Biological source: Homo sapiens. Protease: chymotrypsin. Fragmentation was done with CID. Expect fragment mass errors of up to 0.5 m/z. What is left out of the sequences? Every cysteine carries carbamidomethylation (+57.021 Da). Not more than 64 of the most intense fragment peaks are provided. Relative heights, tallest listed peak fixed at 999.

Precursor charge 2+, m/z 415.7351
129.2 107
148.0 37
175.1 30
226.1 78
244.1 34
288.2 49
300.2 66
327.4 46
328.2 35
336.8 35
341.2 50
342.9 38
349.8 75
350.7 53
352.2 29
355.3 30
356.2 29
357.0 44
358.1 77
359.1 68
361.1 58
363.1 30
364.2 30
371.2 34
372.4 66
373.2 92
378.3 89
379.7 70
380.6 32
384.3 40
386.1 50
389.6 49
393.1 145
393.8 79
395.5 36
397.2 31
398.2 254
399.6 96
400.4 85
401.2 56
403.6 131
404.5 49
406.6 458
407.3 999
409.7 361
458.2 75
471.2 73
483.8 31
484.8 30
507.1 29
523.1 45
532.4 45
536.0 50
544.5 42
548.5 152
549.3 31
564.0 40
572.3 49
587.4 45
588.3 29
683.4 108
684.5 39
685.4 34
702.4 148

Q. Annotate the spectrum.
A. {"precursor-18^2+": 406.6, "y6": 702.4, "b6": 683.4, "y3": 373.2, "b2-18": 226.1, "b4": 458.2, "y1": 148.0, "b2": 244.1}

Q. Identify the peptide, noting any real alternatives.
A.
#1 KDTLPKE (95%)

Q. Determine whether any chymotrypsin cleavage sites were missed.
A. No.